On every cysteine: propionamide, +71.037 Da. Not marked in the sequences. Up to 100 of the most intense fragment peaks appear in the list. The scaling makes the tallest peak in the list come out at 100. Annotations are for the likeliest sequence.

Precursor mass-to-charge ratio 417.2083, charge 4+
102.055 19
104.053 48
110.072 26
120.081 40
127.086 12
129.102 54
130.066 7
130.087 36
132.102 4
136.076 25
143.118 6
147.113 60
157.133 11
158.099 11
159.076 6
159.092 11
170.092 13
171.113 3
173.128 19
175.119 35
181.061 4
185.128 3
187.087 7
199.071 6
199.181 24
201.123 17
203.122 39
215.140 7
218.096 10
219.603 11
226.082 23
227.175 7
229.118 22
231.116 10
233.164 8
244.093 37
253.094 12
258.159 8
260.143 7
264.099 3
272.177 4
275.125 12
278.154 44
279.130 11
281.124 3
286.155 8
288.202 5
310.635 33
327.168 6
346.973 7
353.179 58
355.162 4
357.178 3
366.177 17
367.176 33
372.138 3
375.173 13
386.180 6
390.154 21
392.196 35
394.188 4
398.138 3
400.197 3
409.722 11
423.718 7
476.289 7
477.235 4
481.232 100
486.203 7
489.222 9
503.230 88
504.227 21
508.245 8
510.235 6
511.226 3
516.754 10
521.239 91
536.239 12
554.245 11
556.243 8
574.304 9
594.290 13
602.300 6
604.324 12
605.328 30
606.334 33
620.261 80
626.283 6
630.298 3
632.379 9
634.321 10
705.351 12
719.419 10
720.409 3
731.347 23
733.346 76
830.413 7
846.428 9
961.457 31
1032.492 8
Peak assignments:
| m/z | ion |
|---|---|
| 147.11 | y1 |
| 278.15 | y2 |
| 392.20 | y3 |
| 521.24 | y4 |
| 634.32 | y5 |
| 353.18 | y6^2+ |
| 231.12 | b2 |
| 620.26 | b5 |
| 310.64 | b5^2+ |
| 733.35 | b6 |
| 367.18 | b6^2+ |
| 846.43 | b7 |
| 423.72 | b7^2+ |
| 961.46 | b8 |
| 481.23 | b8^2+ |
| 1032.49 | b9 |
| 516.75 | b9^2+ |
| 129.10 | y1-H2O |
| 130.09 | y1-NH3 |
| 260.14 | y2-H2O |
| 375.17 | y3-NH3 |
| 503.23 | y4-H2O |
| 203.12 | a2 |
| 705.35 | a6 |
| 157.13 | int(AI-CO) |
| 185.13 | int(AI) |
| 199.18 | int(II-CO) |
| 201.12 | int(DI-CO) |
| 226.08 | int(EN-H2O) |
| 227.18 | int(II) |
| 229.12 | int(DI) |
| 244.09 | int(EN) |
| 253.09 | int(HD) |
| 275.13 | int(HH) |
| 357.18 | int(IEN) |
| 366.18 | int(HDI) |
| 390.15 | int(HHD) |
| 489.22 | int(VHHD) |
| 102.06 | E immonium |
| 104.05 | M immonium |
| 110.07 | H immonium |
Shortlist:
* MVHHDIIDAIENMK, 99%
PTMs: none | Elemental formula: C71H116N20O22S2 | Theoretical neutral mass: 1664.8014 Da | Share of listed intensity explained: 68% | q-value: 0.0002 | Precursor neutral mass: 1664.804 Da

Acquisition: Proteolytic enzyme: trypsin. The instrument used was Q Exactive.